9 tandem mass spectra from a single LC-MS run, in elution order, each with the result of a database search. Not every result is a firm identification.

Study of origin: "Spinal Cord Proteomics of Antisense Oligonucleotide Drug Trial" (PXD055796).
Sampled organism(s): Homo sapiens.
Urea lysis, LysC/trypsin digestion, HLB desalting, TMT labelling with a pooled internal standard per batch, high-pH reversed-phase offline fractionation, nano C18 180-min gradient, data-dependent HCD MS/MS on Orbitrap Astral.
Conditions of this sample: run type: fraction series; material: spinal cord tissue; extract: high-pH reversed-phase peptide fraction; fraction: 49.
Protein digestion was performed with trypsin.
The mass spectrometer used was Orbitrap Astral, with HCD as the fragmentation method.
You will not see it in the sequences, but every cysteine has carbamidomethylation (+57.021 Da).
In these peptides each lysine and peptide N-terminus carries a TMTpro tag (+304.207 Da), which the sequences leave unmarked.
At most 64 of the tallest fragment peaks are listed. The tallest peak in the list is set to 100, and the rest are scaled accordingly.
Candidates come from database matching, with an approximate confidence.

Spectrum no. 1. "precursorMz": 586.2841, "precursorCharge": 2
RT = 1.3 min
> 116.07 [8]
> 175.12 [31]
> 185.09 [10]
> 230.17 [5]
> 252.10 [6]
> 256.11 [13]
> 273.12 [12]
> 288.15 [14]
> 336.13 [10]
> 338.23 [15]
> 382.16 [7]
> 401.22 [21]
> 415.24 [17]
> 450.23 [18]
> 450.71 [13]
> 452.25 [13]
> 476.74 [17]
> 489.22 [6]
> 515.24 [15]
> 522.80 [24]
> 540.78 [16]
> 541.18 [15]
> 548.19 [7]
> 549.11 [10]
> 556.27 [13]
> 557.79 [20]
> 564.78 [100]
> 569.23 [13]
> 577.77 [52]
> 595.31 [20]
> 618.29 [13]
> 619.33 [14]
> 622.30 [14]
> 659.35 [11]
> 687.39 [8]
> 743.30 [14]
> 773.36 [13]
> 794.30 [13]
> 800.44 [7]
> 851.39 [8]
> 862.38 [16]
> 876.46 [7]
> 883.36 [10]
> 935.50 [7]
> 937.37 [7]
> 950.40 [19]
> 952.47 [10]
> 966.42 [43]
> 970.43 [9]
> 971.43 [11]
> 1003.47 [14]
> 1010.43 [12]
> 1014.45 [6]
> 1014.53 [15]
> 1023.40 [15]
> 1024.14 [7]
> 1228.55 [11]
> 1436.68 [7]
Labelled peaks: none made
ID: no peptide assigned

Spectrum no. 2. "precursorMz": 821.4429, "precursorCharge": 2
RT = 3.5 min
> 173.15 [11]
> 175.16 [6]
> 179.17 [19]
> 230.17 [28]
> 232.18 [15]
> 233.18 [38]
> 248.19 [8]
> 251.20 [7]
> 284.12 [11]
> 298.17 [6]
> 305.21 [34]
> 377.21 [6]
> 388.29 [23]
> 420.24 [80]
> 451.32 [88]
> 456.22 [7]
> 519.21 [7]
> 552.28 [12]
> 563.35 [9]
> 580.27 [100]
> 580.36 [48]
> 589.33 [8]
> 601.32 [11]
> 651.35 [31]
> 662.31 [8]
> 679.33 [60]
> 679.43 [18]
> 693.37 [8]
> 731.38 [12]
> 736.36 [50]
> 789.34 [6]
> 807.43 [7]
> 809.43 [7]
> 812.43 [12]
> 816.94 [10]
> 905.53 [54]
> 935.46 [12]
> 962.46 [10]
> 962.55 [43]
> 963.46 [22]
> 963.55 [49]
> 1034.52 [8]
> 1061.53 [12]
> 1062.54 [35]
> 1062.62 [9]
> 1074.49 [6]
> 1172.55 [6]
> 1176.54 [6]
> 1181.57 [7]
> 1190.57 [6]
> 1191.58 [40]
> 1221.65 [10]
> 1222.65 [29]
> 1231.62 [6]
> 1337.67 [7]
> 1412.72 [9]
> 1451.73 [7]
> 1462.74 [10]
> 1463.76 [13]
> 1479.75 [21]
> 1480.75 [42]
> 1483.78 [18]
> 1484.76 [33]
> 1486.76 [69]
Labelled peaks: none made
ID: none found

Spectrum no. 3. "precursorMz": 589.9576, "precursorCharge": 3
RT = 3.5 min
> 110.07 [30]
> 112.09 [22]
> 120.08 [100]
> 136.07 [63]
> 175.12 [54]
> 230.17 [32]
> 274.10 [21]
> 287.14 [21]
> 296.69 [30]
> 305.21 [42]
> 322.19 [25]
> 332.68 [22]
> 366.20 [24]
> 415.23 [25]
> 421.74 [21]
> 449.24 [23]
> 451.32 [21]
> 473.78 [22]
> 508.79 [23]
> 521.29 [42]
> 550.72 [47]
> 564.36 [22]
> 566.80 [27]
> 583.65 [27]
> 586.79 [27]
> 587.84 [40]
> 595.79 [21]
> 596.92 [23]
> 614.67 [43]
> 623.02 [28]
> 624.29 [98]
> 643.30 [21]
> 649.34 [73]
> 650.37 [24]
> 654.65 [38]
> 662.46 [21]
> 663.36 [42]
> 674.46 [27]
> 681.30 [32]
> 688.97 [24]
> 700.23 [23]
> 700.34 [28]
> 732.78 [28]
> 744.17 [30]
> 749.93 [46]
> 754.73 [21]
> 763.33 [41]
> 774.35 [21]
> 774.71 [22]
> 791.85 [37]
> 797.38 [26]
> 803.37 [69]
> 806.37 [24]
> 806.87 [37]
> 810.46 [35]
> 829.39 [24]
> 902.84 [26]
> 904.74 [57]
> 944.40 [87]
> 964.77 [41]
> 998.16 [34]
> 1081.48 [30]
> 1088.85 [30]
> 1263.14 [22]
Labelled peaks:
175.12,y1+ +R
322.19,y2+ +F
700.34,y5+ +SQY
829.39,y6+ +E
944.40,y7+ +D
624.29,y9++ +FR
521.29,b2+ +SE
797.38,b10++
112.09,immonium R-NH3
120.08,immonium F
136.07,immonium Y
305.21,whole tag
ID: SEFRDESQYFR
Match probability: 0.70
Lower-ranked matches: anything else - 0.30

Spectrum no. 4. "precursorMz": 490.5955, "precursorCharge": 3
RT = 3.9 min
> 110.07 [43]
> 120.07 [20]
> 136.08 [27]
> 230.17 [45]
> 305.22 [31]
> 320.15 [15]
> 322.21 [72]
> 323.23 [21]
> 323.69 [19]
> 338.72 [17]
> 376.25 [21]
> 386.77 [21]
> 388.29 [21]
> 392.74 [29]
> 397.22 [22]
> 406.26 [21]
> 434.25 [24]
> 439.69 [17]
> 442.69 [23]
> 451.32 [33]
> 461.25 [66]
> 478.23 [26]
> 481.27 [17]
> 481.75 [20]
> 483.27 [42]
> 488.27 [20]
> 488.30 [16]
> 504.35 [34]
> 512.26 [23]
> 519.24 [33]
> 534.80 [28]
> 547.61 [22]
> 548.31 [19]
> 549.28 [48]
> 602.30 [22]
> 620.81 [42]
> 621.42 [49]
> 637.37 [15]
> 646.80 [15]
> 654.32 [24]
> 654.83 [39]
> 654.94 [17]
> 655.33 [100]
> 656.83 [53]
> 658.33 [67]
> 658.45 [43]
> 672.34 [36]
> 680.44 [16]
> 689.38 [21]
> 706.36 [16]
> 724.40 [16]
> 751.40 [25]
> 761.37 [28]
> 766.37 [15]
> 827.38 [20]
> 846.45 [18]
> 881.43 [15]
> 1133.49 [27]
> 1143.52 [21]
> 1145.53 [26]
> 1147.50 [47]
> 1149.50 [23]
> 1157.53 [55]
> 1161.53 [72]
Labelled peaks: none made
ID: no reliable match

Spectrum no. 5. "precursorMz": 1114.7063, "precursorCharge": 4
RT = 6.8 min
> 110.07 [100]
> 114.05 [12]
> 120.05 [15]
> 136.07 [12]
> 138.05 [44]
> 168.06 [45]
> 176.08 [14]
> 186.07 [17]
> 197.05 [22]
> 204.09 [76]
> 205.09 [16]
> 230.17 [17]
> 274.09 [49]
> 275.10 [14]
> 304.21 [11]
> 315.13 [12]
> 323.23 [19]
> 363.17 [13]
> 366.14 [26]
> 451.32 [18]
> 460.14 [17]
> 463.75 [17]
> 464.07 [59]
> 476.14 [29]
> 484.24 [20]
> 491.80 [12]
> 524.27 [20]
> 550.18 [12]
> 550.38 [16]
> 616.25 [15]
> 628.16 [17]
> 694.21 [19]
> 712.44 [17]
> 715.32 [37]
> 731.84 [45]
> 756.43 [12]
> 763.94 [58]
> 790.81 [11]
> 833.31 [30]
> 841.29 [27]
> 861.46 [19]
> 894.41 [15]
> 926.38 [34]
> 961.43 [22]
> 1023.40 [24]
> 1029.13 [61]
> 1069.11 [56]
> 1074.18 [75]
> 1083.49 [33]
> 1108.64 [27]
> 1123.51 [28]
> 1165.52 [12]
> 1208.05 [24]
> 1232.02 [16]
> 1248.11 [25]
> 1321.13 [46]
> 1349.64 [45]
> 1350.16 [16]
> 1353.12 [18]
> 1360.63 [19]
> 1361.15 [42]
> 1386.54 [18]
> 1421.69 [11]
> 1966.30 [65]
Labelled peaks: none made
ID: unidentified

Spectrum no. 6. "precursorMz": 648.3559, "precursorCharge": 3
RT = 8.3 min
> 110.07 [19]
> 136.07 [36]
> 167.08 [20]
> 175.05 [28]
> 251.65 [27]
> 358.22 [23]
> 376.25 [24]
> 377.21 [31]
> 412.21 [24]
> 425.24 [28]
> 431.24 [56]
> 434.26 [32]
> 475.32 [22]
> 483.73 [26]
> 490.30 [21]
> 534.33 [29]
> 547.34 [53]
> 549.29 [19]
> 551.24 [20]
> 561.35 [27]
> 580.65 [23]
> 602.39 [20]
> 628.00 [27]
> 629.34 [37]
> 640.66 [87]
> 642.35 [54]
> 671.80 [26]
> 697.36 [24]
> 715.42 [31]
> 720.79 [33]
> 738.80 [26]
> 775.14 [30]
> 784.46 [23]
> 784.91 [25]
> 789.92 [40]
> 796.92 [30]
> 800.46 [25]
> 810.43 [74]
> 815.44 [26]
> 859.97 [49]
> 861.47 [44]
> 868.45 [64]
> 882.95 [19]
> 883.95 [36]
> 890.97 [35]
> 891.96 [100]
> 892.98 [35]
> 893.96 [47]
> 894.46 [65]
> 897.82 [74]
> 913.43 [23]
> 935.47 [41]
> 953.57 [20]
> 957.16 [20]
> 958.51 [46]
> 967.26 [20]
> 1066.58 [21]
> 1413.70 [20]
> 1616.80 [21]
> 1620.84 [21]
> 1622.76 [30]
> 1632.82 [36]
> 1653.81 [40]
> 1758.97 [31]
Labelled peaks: none made
ID: no peptide assigned

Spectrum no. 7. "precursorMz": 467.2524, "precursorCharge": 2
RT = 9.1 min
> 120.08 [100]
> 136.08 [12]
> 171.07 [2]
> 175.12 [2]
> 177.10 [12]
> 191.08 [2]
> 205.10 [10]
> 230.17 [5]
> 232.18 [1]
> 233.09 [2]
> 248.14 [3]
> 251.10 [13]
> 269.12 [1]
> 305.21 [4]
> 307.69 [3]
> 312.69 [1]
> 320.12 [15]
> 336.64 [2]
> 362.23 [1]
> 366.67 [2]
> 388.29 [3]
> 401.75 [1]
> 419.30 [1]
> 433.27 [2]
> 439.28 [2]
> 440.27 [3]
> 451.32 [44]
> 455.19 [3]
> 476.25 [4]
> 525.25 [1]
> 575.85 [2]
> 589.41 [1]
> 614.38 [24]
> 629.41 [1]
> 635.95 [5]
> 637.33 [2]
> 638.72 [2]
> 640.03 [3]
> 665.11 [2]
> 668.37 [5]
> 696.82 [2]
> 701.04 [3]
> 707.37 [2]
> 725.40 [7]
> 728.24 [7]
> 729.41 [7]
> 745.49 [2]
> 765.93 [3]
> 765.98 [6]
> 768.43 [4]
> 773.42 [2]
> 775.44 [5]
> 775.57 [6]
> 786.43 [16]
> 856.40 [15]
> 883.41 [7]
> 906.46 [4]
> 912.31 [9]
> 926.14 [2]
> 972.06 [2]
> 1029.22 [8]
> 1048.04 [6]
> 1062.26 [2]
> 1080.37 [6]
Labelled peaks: none made
ID: unassigned

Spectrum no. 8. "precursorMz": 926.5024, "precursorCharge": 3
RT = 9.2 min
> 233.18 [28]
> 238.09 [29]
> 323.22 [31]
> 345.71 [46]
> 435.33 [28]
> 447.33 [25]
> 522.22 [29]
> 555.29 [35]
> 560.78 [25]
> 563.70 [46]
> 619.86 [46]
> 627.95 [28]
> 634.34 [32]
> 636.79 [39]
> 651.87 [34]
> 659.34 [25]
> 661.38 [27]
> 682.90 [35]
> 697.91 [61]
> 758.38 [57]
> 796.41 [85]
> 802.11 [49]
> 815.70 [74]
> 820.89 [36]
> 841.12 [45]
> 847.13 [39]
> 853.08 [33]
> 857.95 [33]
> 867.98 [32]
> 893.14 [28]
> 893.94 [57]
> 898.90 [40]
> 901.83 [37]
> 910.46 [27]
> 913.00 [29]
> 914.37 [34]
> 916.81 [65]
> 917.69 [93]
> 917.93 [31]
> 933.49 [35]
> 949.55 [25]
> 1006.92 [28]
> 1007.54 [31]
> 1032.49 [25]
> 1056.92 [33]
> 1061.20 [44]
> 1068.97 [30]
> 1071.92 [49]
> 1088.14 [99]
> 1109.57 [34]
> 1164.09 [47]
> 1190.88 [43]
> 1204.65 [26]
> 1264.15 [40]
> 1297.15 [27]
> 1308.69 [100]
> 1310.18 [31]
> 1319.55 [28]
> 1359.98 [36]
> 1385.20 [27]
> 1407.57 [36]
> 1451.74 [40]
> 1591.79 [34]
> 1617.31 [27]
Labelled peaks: none made
ID: unidentified

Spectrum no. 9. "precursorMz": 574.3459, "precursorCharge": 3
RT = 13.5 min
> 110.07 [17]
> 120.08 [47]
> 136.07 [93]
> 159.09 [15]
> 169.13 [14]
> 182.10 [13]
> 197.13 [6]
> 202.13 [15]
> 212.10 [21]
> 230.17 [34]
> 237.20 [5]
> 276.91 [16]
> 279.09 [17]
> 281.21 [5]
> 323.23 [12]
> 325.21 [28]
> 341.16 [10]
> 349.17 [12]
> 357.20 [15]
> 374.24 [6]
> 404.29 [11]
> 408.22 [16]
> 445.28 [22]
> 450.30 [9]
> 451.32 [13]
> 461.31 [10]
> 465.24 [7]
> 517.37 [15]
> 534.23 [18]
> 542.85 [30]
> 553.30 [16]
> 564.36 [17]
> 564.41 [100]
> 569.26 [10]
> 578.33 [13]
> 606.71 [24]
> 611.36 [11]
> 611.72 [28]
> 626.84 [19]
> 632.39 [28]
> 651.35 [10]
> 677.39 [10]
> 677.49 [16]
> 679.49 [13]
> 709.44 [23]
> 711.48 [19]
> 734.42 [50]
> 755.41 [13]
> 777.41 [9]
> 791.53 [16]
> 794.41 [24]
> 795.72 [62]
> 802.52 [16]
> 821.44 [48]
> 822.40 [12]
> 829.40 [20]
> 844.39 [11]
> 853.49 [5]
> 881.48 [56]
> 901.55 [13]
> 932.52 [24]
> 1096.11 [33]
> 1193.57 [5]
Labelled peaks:
451.32,y1+ +K
564.41,y2+ +L
677.49,y3+ +I
465.24,b1+ +C
578.33,b2+ +I
677.39,b3+ +V
734.42,b4+ +G
881.48,b5+ +F
853.49,a5+
120.08,immonium F
136.07,immonium Y
ID: CIVGFYILK
Match probability: 0.95
Formula: C70[13C]14H135N13[15N]4O18S
Calculated mass: 1720.0243 Da
Precursor mass error: -4.9 ppm
Protein match: Lysosomal-trafficking regulator (LYST, Q99698)